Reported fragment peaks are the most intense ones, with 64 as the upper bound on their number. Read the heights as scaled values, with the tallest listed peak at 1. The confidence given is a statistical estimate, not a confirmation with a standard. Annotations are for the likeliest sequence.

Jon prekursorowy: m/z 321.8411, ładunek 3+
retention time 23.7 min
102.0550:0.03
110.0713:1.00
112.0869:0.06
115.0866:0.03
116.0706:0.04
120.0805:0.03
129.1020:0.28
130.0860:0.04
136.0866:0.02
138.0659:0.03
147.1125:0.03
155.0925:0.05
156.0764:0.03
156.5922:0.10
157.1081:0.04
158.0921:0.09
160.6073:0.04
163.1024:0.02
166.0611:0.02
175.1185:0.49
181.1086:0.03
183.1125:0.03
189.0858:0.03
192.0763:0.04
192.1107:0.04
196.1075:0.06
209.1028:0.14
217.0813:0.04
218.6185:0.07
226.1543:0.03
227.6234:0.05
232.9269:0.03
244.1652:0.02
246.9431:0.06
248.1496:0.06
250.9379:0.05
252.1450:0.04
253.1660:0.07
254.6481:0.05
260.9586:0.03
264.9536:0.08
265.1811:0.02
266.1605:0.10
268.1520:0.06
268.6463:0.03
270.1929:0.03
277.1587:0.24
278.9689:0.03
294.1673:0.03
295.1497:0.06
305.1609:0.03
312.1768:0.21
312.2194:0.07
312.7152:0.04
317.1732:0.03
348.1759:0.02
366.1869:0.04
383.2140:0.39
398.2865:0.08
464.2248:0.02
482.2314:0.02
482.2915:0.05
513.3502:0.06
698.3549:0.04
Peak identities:
175.1185: y1 +R
312.1768: y2 +H
156.5922: y2++
383.2140: y3 +A
192.1107: y3++
698.3549: y6 +SEV
266.1605: b2 +HK
482.2314: b4 +SE
157.1081: y1-H2O
158.0921: y1-NH3
294.1673: y2-H2O
295.1497: y2-NH3
366.1869: y3-NH3
248.1496: b2-H2O
464.2248: b4-H2O
181.1086: int. AH-CO
189.0858: int. SE-CO
209.1028: int. AH
217.0813: int. SE
102.0550: immonium E
110.0713: immonium H
112.0869: immonium R-NH3
Sequence: HKSEVAHR, probability 0.95
PTMs: none
Molecular formula: C40H66N16O12
Calculated monoisotopic mass: 962.5046 Da
Precursor error: -3.3 ppm
Explained intensity: 59%
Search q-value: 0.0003
Protein: Albumin (ALB, P02768)
Peptide ends: one end was not made by the enzyme
Order not fixed by the main ion series: H1-K2, S3-E4

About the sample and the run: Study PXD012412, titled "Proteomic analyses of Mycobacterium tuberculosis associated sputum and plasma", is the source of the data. The study's record names Mycobacterium tuberculosis and Homo sapiens. Proteomic survey of sputum and blood plasma from people with active tuberculosis, latent tuberculosis and healthy individuals, aiming to find biomarkers that distinguish infection outcomes. Digestion enzyme: trypsin. Instrument: Q Exactive; fragmentation: HCD.